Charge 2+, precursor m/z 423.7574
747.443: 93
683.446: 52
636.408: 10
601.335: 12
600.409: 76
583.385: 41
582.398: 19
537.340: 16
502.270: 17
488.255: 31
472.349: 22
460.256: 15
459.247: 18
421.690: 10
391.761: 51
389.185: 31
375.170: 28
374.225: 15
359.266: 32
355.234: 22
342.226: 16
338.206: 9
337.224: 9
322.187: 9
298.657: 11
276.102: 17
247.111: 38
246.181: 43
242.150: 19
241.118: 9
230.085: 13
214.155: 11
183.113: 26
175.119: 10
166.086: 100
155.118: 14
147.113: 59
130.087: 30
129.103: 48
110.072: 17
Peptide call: VM[Oxidation]QIIVK
Confidence: very high, 99%
Not ruled out: none in contention
Modified residues: oxidation on M2; Molecular formula: C38H71N9O10S; Precursor mass error: -5.0 ppm; Intensity explained: 78%; Backbone bonds with an ion: 6 of 6
Peak labels: 129.103 y1-H2O+, 130.087 y1-NH3+, 147.113 y1+, 183.113 b2-CH4SO+, 214.155 int(QI-CO), 242.150 int(QI), 246.181 y2+, 247.111 b2+, 276.102 int(M[Oxidation]Q), 342.226 y6-CH4SO++, 355.234 int(QII), 359.266 y3+, 374.225 y6++, 375.170 b3+, 389.185 int(M[Oxidation]QI), 391.761 precursor-CH4SO++, 460.256 a4+, 472.349 y4+, 488.255 b4+, 502.270 int(M[Oxidation]QII), 537.340 b5-CH4SO+, 583.385 y5-NH3+, 600.409 y5+, 601.335 b5+, 636.408 b6-CH4SO+, 683.446 y6-CH4SO+, 747.443 y6+

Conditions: The sample originates from Homo sapiens. The digestion used trypsin. Fragmentation technique: HCD.